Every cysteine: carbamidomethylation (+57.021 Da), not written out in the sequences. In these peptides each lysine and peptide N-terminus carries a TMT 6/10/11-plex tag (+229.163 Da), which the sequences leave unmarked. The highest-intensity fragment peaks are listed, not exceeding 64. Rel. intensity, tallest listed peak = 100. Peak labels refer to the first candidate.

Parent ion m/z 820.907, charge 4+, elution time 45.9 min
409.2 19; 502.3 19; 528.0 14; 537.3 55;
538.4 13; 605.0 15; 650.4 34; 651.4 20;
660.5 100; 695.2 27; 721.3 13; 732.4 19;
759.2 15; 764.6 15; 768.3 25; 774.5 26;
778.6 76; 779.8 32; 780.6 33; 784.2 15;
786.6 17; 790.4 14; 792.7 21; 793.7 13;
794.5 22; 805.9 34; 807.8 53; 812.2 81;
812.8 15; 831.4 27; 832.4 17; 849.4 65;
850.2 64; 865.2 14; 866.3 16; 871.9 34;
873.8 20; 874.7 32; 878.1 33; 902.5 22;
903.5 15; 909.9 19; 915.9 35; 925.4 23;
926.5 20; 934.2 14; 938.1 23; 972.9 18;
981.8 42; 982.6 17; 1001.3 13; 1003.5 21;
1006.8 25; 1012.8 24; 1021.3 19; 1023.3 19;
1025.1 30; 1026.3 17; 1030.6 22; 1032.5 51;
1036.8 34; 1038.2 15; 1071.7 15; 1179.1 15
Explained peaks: {"y(3)+": 409.2, "y(4)+": 537.3, "y(5)+": 650.4, "y(6)+": 721.3, "y(7)+": 778.6, "y(8)+": 925.4, "y(15)++": 792.7, "y(16)++": 873.8, "y(17)++": 938.1, "y(18)++": 981.8, "y(19)++": 1032.5, "b(4)+": 732.4, "b(5)+": 831.4, "b(6)+": 902.5, "b(7)+": 1003.5, "b(14)++": 878.1, "y(4)+ isotope": 538.4, "b(5)+ isotope": 832.4, "b(6)+ isotope": 903.5}
Candidate: EEMIVATSQTSQYGGDLTNTFGAIQYAR
Estimated confidence: confident
Chemical formula: C139[13C]4H223N36[15N]O49S
Theoretical neutral mass: 3279.5921 Da
Explained intensity: 31%
Backbone bonds with an ion: 16 of 27
From protein: Integrin alpha-2 (ITGA2, P17301)
Residues: 233-260
Taxon: Homo sapiens
Precursor neutral mass: 3279.599 Da

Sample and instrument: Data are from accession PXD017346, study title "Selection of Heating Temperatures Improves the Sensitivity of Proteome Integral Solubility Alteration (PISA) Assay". This one is from Homo sapiens. The sample: material: cell line lysate. The proteins had been digested by trypsin. The instrument in this experiment was Orbitrap Fusion; ions were fragmented by CID. Fragment masses are of low resolution, good to about 0.5 m/z.